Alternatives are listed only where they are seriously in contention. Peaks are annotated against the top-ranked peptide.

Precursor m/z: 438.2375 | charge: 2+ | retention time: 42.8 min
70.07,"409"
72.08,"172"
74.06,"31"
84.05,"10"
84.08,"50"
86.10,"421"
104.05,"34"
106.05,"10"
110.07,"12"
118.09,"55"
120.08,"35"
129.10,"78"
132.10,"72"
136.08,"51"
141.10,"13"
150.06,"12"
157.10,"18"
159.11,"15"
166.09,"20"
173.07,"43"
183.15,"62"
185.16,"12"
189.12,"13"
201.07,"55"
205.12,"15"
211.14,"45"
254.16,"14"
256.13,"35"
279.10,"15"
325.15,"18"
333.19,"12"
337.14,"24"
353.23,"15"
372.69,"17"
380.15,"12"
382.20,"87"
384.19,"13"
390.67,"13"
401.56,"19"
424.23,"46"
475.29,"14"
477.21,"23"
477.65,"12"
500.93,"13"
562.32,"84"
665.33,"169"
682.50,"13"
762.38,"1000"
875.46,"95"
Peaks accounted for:
- y8, 762.38
- imm(L/I), 86.10
- imm(P), 70.07
- y7, 665.33
- parent, 875.46
- y6, 562.32
- y1, 132.10
- a2, 183.15
- int. PC, 201.07
- imm(K-NH3), 84.08
- b2, 211.14
- int. PC-CO, 173.07
- b8^2, 372.69
- y5, 475.29
- y2, 189.12
Proposed sequence: LPCSSKAGL (high)
Modifications: none | Calculated monoisotopic mass: 874.4582 Da | Precursor error: +2.5 ppm | Cleavages seen: 6 of 8 | Protein: GPI-anchor transamidase component PIGT (PIGT, Q969N2) | Observed mass: 874.460 Da | Residues the ladder does not order: S5-A7

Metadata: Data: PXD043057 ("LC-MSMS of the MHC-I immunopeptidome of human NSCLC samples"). The specimen is from Homo sapiens. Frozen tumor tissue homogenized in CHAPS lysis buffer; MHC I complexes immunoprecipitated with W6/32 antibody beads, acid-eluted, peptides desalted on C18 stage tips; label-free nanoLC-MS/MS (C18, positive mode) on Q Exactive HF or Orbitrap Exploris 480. Recorded for this sample: material: lung tumor tissue; clinical group: non-small cell lung carcinoma; extract: MHC class I immunoprecipitation (W6/32), eluted peptides. The peptides went into the measurement without being digested by a protease.